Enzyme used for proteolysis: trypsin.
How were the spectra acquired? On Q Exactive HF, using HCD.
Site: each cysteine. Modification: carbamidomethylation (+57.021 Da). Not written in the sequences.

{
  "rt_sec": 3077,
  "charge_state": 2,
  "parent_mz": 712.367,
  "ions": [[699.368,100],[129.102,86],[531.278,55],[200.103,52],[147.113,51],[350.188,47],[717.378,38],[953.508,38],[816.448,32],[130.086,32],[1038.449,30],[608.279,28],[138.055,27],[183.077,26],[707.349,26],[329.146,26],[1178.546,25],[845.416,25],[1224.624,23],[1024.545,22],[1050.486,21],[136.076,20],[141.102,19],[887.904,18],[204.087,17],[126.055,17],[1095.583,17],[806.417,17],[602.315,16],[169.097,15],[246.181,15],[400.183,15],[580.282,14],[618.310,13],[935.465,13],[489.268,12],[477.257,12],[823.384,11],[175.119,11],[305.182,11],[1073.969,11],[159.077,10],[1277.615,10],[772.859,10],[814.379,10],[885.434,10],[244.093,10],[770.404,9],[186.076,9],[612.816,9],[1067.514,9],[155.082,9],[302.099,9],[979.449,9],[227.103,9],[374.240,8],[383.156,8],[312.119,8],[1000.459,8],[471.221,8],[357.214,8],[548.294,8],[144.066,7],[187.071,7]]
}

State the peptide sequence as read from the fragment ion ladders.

Given a precursor m/z of 712.367 and a charge of 2+, the neutral mass equals 1422.719 Da.

y ladder (C-terminus first), start = water + proton (19.018):
y1 147.113: +128.095 = K
y2 246.181: +99.068 = V
y3 374.240: +128.059 = Q
y4 489.268: +115.028 = D
y5 618.310: +129.042 = E
y6 717.378: +99.068 = V
y7 816.448: +99.070 = V
y8 953.508: +137.060 = H
y9 1024.545: +71.037 = A
y10 1095.583: +71.038 = A
y11 1224.624: +129.041 = E
End of the y ladder to MH+: 199.10 = a gap that may be A + Q (this step gives no order)

Series: b; read from: N-terminus; start: a proton (1.007):
b2 200.103: +199.096 = a gap that may be A + Q (this step gives no order)
b3 329.146: +129.043 = E
b4 400.183: +71.037 = A
b5 471.221: +71.038 = A
b6 608.279: +137.058 = H
b7 707.349: +99.070 = V
b8 806.417: +99.068 = V
b9 935.465: +129.048 = E
b10 1050.486: +115.021 = D
b11 1178.546: +128.060 = Q
b12 1277.615: +99.069 = V
Delta (MH+ - H2O - last b): 128.10 = K

Combined: {199.096}EAAHVVEDQVK. These steps give only the mass of each gap.

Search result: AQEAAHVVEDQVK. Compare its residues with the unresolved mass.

The gap of 199.096 is AQ, calculated 199.096.
Total: 1422.710 Da calculated, 1422.719 Da from the precursor.

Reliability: almost certain
Annotation:
129.102	y1-H2O
130.086	y1-NH3
147.113	y1
183.077	b2-NH3
200.103	b2
244.093	DQ internal
246.181	y2
312.119	b3-NH3
329.146	b3
350.188	y6-H2O++
357.214	y3-NH3
374.240	y3
383.156	b4-NH3
400.183	b4
471.221	b5
477.257	y8++
489.268	y4
548.294	y10++
580.282	a6
608.279	b6
612.816	y11++
618.310	y5
699.368	y6-H2O
707.349	b7
717.378	y6
806.417	b8
816.448	y7
935.465	b9
953.508	y8
1024.545	y9
1050.486	b10
1095.583	y10
1178.546	b11
1224.624	y11
1277.615	b12